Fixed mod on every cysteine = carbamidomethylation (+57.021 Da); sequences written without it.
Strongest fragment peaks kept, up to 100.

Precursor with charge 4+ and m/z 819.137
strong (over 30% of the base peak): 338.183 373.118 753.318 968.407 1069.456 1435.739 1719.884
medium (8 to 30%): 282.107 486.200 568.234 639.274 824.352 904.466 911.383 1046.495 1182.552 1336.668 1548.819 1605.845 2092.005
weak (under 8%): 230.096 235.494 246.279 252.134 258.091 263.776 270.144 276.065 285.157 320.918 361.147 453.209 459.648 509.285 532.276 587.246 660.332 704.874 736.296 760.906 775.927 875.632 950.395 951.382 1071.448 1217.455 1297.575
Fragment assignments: 338.183 y2 | 453.209 y3 | 568.234 y4 | 639.274 y5 | 753.318 y6 | 824.352 y7 | 911.383 y8 | 968.407 y9 | 1069.456 y10 | 1297.575 y12 | 904.466 b7 | 1336.668 b11 | 1435.739 b12 | 1548.819 b13 | 1605.845 b14 | 1719.884 b15 | 2092.005 b18 | 1046.495 b18^2 | 736.296 y6-NH3 | 950.395 y9-H2O | 951.382 y9-NH3 | 230.096 internal PC-CO | 252.134 internal PAT-H2O | 258.091 internal PC | 270.144 internal PAT | 276.065 internal CD | 285.157 internal IGN | 373.118 internal PCD | 486.200 internal PCDI | 532.276 internal PATYV | 587.246 internal PCDIT
Match: KAFKEHYPATYVIGNPCDITGSANADDYR
Confidence: 0.99
PTMs: only the fixed ones | Molecular formula: C144H213N39O47S | Calculated mass: 3272.5197 Da | Cleavages seen: 17 of 28 | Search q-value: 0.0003 | Taxon: Nitrososphaera viennensis | Observed mass: 3272.519 Da | Order taken from the database: K1-Y7, P8-Y11, P16-C17, Y28-R29

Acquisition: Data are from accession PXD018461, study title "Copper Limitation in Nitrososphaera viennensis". The sample was sourced from Nitrososphaera viennensis EN76. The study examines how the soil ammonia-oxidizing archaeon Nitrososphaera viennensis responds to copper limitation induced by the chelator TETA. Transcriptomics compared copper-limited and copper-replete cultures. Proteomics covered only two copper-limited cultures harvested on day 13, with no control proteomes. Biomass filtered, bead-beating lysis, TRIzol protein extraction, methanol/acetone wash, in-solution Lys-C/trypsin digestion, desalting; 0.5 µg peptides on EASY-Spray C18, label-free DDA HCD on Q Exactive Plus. Recorded for this sample: strain: EN76; material: cells; treatment: copper limitation (TETA chelator); time: 13 days; extract: TRIzol protein extract. Proteins were subjected to digestion with trypsin. The peptides were measured on Q Exactive Plus. Peaks come from MaxQuant's processed lists, in which most multiply charged fragments are given as 1+.